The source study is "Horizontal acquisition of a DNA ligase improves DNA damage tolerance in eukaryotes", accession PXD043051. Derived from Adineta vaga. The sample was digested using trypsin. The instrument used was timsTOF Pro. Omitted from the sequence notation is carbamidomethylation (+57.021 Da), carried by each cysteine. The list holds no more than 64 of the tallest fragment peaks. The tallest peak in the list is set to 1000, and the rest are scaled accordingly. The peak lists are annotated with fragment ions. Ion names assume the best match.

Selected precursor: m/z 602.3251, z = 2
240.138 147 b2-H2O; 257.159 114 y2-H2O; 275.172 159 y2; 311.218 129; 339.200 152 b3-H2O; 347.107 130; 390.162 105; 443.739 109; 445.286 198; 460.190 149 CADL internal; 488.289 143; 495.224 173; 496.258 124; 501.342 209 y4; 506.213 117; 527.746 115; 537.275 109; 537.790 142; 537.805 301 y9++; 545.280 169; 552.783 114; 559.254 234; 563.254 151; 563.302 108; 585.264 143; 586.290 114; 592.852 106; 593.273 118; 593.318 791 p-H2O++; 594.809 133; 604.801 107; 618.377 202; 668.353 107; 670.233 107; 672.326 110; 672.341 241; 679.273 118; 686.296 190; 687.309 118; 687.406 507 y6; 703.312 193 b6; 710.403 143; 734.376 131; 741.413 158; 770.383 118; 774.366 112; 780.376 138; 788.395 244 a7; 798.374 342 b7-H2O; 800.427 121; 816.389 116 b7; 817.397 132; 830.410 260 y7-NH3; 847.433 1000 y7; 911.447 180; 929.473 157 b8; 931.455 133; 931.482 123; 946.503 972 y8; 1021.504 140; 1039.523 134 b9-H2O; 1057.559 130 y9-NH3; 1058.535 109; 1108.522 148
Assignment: EKVCADLIQK
How sure: 0.99
Chemical formula: C51H90N14O17S; Explained intensity: 50%; Backbone bonds with an ion: 7 of 9; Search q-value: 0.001; Measured neutral mass: 1202.636 Da; Residues whose order the peaks leave open: A5-D6, Q9-K10